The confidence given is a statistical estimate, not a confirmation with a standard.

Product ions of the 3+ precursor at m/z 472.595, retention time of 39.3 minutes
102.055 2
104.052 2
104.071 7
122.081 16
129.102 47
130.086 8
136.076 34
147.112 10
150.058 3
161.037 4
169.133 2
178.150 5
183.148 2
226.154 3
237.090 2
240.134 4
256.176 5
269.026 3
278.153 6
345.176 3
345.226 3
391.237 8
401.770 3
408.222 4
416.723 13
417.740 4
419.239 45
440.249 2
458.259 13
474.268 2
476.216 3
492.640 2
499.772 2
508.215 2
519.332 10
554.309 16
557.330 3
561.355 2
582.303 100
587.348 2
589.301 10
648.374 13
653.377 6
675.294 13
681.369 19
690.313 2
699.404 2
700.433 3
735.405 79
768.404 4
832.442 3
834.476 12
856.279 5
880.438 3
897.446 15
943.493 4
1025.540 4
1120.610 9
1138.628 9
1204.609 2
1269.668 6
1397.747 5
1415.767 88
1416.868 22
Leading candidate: RVYYVSEKIMK
Assignment confidence: firm
Modified residues: none
Matched intensity: 78%
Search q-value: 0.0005
Protein match: 60S ribosome subunit biogenesis protein NIP7 homolog (NIP7, Q9Y221)
Residues: 43-53
Species: Homo sapiens
Neutral mass: 1414.763 Da
Fragment annotation: 102.055 imm(E), 104.052 imm(M), 129.102 y1-18, 130.086 y1-17, 136.076 imm(Y), 147.112 y1, 256.176 b2, 278.153 y2, 345.176 int. SEK, 391.237 y3, 417.740 y7^2+, 419.239 b3, 458.259 int. SEKI, 519.332 y4, 554.309 a4, 582.303 b4, 648.374 y5, 653.377 a5, 681.369 b5, 735.405 y6, 768.404 b6, 834.476 y7, 897.446 b7, 1025.540 b8, 1120.610 b9-18, 1138.628 b9, 1269.668 b10, 1415.767 precursor

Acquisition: Taxonomy: Homo sapiens. Protease treatment was omitted before the peptides were measured. Mass spectrometer used: Orbitrap Fusion Lumos.